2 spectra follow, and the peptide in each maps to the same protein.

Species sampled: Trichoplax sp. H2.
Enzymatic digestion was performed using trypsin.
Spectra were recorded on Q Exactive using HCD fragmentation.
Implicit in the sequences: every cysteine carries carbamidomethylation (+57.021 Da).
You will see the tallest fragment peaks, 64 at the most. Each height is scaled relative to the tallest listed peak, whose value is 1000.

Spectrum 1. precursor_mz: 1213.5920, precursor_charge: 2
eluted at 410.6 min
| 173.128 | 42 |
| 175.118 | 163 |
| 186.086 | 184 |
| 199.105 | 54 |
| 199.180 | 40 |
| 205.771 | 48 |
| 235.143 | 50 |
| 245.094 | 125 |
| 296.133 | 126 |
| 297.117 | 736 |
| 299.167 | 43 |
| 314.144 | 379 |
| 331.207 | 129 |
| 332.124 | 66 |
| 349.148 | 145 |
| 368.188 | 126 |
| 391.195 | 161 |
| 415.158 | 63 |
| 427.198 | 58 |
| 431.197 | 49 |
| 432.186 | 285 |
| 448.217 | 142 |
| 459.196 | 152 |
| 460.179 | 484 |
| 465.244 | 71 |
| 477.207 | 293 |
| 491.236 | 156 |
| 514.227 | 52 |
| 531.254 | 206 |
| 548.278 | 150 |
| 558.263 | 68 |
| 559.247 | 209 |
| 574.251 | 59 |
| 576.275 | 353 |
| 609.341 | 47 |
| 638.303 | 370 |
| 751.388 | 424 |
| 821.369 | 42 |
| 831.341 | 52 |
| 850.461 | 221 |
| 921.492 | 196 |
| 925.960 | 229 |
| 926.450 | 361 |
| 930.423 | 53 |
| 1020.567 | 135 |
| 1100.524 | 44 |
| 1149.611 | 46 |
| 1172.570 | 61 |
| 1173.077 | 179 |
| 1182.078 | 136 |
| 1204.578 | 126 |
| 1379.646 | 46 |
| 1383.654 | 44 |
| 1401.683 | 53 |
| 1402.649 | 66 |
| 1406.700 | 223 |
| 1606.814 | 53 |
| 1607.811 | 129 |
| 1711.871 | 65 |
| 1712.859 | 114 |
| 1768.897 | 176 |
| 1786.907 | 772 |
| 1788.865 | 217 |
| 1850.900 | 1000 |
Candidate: QGQYVPM[Oxidation]SIEEQVAVIFCGVR (very high)
Explained peaks: y1 at 175.12 | b2 at 186.09 | int PM[Oxidation] at 245.09 | b3-H2O at 296.13 | b3-NH3 at 297.12 | int QVA at 299.17 | b3 at 314.14 | y3 at 331.21 | int PM[Oxidation]S at 332.12 | int GQY at 349.15 | int QYV at 391.20 | int GQYV at 448.22 | b4-H2O at 459.20 | b4-NH3 at 460.18 | b4 at 477.21 | y4 at 491.24 | a5 at 548.28 | b5-H2O at 558.26 | b5-NH3 at 559.25 | int PM[Oxidation]SIE at 574.25 | b5 at 576.28 | y5 at 638.30 | y6 at 751.39 | y7 at 850.46 | y8 at 921.49 | y16++ at 925.96 | y9 at 1020.57 | p-H2O++ at 1204.58 | y12 at 1406.70 | y14 at 1606.81 | y16-CH4SO at 1786.91 | b16 at 1788.87 | y16 at 1850.90

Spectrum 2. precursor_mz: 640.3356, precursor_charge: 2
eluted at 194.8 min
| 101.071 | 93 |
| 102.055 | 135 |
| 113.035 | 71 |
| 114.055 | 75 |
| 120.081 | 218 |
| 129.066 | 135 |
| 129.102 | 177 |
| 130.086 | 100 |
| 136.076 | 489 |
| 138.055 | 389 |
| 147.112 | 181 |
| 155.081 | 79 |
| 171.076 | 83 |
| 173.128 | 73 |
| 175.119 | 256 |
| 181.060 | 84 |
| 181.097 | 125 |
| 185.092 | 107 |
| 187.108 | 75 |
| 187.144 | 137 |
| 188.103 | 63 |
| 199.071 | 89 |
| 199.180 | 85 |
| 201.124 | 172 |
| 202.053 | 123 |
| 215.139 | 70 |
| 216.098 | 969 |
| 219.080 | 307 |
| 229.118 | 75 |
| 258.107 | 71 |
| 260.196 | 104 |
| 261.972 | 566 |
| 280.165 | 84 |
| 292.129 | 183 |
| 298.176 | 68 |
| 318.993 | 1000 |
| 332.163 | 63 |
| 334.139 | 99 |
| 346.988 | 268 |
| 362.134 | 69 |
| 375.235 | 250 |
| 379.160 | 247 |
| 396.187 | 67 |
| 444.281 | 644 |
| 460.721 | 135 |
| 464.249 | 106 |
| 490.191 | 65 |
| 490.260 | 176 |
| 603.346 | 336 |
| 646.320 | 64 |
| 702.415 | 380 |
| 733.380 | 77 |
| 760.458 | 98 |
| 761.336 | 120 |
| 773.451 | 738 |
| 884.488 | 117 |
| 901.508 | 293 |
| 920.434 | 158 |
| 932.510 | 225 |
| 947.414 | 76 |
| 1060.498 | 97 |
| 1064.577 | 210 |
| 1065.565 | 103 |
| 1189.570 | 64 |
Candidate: TNYQAVLDSIR (very high)
Explained peaks: imm Q at 101.07 | imm Y at 136.08 | y1 at 175.12 | a2 at 188.10 | b2-NH3 at 199.07 | b2 at 216.10 | b3-NH3 at 362.13 | y3 at 375.24 | b3 at 379.16 | b4-NH3 at 490.19 | y4 at 490.26 | y5 at 603.35 | y6 at 702.42 | y7 at 773.45 | y8-NH3 at 884.49 | y8 at 901.51 | y9 at 1064.58

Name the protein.
ATP synthase subunit alpha (TRIADDRAFT_63713, B3RR48, Trichoplax adhaerens).

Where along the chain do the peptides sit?
QGQYVPMSIEEQVAVIFCGVR (374-394), TNYQAVLDSIR (418-428).

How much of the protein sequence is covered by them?
Coverage: 32 of 453 residues, 7%.